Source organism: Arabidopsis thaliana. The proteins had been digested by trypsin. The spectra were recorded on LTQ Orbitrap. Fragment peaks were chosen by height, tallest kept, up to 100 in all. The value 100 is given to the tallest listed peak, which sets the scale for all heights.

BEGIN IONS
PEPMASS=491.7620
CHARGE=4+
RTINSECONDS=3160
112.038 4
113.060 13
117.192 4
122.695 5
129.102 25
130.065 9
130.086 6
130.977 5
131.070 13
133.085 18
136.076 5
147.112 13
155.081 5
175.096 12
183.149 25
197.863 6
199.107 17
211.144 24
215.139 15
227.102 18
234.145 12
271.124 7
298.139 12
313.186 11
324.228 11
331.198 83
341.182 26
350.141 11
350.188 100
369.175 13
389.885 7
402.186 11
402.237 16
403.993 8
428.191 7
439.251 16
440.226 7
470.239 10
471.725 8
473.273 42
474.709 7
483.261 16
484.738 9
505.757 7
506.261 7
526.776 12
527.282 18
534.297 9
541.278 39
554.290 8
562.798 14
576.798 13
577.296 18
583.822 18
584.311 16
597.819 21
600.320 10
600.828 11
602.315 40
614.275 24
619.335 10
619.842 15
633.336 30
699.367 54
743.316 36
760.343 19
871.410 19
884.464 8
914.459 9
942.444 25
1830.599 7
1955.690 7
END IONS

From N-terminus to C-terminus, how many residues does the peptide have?
Residue count: 18.

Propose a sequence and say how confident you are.
MRNPDEKPLIAPEAAPSK
ID confidence: confident, 99%

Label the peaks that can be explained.
350.19 is y7^2+; 331.20 is y3; 699.37 is y7; 473.27 is y5; 602.32 is y6; 541.28 is b9^2+; 743.32 is b6; 633.34 is b11^2+; 341.18 is y7-18^2+; 129.10 is y1-18; 183.15 is int(PL-28); 614.28 is b5; 211.14 is int(PL); 597.82 is b10^2+; 871.41 is b7; 227.10 is int(PE); 199.11 is int(PE-28); 402.24 is y4; 584.31 is y6-18; 147.11 is y1; 369.18 is int(APEA); 234.15 is y2; 298.14 is int(APE); 324.23 is int(PLI); 313.19 is y3-18; 484.74 is b8^2+; 271.12 is b2-17; 130.09 is y1-17

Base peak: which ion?
The identity of the m/z 350.188 peak is y7^2+: the last 7 residues (PEAAPSK), charge 2+.

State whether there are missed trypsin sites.
1 missed, following R2.

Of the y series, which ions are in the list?
y1, y2, y3, y4, y5, y6 and y7.